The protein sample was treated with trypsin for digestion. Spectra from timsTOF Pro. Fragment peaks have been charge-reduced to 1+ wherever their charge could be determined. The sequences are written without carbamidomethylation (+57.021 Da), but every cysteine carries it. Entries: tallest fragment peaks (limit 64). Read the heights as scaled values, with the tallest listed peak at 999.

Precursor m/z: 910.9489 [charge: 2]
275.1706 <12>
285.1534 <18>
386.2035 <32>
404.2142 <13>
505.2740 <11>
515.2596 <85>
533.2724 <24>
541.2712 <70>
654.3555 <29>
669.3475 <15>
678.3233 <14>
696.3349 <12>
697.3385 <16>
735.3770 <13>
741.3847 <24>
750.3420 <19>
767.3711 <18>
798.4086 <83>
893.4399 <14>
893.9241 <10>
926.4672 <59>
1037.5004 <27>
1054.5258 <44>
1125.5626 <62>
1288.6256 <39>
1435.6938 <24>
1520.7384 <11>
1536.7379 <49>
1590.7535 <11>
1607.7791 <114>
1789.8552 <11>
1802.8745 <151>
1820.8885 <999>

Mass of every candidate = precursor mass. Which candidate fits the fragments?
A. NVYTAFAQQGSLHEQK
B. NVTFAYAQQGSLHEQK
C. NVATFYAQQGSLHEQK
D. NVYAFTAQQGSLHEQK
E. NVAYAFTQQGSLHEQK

Option C, NVATFYAQQGSLHEQK. The counts of b and y ions that match are 12 for A, 14 for B, 18 for C, 12 for D and 12 for E.

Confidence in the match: 99%
Annotated peaks: 1820.8885 (prec+), 1607.7791 (y14+), 515.2596 (b5-H2O+), 798.4086 (y7+), 541.2712 (y4+), 1125.5626 (y10+), 926.4672 (y8+), 1536.7379 (y13+), 1054.5258 (y9+), 1288.6256 (y11+), 386.2035 (b4+), 654.3555 (y5+), 1037.5004 (y9-NH3+), 741.3847 (y6+), 533.2724 (b5+), 1435.6938 (y12+), 750.3420 (b7-NH3+), 767.3711 (b7+), 285.1534 (b3+), 678.3233 (b6-H2O+), 404.2142 (y3+), 696.3349 (b6+), 275.1706 (y2+), 1590.7535 (y14-NH3+), 505.2740 (a5+)